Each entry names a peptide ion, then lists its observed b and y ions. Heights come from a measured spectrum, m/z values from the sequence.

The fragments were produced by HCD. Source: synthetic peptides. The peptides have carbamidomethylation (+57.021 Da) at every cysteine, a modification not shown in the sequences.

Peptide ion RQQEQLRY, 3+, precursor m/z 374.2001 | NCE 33
182.081 33 y(1)+
207.116 10 b(3)++
285.167 100 b(2)+
338.182 75 y(2)+
413.226 80 b(3)+
451.266 96 y(3)+
542.268 30 b(4)+
579.325 70 y(4)+
708.367 20 y(5)+

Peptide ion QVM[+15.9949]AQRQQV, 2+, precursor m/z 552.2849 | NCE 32
118.086 7 y(1)+
228.134 39 b(2)+
246.145 7 y(2)+
365.687 7 b(6)++
374.203 2 y(3)+
375.170 7 b(3)+
429.716 7 b(7)++
446.207 6 b(4)+
488.256 2 y(8)++
493.745 21 b(8)++
530.305 48 y(4)+
658.363 46 y(5)+
729.400 100 y(6)+
858.425 7 b(7)+
876.436 74 y(7)+
975.504 6 y(8)+
986.484 1 b(8)+

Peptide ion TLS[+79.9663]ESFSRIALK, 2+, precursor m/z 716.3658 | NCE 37
147.113 67 y(1)+
215.139 33 b(2)+
260.197 39 y(2)+
331.234 19 y(3)+
444.318 7 y(4)+
461.279 9 y(8)++
525.801 4 y(9)++
600.419 8 y(5)+
687.451 28 y(6)+
834.520 49 y(7)+
921.552 100 y(8)+
1050.594 36 y(9)+

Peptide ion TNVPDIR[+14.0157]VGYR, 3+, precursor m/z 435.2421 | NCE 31
175.119 5 y(1)+
216.098 34 b(2)+
315.166 2 b(3)+
389.240 100 y(6)++
395.204 1 y(3)+
446.754 10 y(7)++
494.272 4 y(4)+
495.280 65 y(8)++
544.814 27 y(9)++
601.836 10 y(10)++

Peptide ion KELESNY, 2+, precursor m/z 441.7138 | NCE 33
182.081 100 y(1)+
258.145 23 b(2)+
296.124 5 y(2)+
371.229 46 b(3)+
500.271 38 b(4)+
587.304 18 b(5)+
701.346 21 b(6)+

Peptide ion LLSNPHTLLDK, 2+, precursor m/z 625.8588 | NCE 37
147.113 36 y(1)+
227.175 62 b(2)+
262.140 40 y(2)+
314.207 10 b(3)+
363.711 15 y(6)++
375.224 15 y(3)+
412.237 34 y(7)++
469.259 5 y(8)++
488.308 20 y(4)+
512.775 9 y(9)++
569.317 9 y(10)++
589.356 40 y(5)+
726.414 29 y(6)+
763.410 15 b(7)+
823.467 100 y(7)+
876.494 9 b(8)+
937.510 4 y(8)+
1024.542 72 y(9)+
1137.626 13 y(10)+

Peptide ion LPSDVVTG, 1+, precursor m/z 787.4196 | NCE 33
177.087 5 y(2)+
211.144 19 b(2)+
298.176 10 b(3)+
413.203 100 b(4)+
512.271 89 b(5)+
611.340 35 b(6)+
674.336 13 y(7)+
712.388 10 b(7)+

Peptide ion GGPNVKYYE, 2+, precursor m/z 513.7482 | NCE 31
148.060 78 y(1)+
212.103 28 b(3)+
311.124 23 y(2)+
425.214 17 b(5)+
456.727 100 y(7)++
602.282 31 y(4)+
701.350 15 y(5)+
716.373 27 b(7)+
815.393 22 y(6)+
879.436 19 b(8)+